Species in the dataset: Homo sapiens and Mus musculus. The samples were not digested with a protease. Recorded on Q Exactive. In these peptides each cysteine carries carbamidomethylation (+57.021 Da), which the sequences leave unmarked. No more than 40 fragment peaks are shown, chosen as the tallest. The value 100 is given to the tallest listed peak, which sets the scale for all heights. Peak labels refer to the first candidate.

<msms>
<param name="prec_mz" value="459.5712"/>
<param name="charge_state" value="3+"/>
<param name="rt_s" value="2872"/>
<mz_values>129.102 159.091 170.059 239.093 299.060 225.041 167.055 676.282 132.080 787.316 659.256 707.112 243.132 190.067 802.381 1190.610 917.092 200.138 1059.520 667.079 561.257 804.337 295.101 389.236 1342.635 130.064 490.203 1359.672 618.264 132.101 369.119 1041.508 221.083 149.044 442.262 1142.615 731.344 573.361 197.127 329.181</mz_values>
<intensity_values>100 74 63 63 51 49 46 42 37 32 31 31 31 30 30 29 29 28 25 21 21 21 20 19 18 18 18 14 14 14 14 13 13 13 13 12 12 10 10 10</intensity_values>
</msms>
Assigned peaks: {"y1": 132.10, "y3": 389.24, "y5": 573.36, "y10": 1190.61, "b4": 561.26, "b5": 676.28, "b6": 804.34, "y2-H2O": 243.13, "y4-H2O": 442.26, "b5-NH3": 659.26, "b6-NH3": 787.32, "internal AKE": 329.18, "internal SRMD": 490.20, "Imm-W": 159.09}
Candidate: WSRMDQLAKEL (98%)
Calculated mass: 1375.6918 Da | Precursor error: -0.0 ppm | Bonds covered: 6 of 10 | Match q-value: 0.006 | Source protein: Chromogranin-A (Chga, P26339) | Residues: 358-368 | Observed mass: 1375.692 Da | Order not shown by the fragments: S2-M4, L7-A8, K9-E10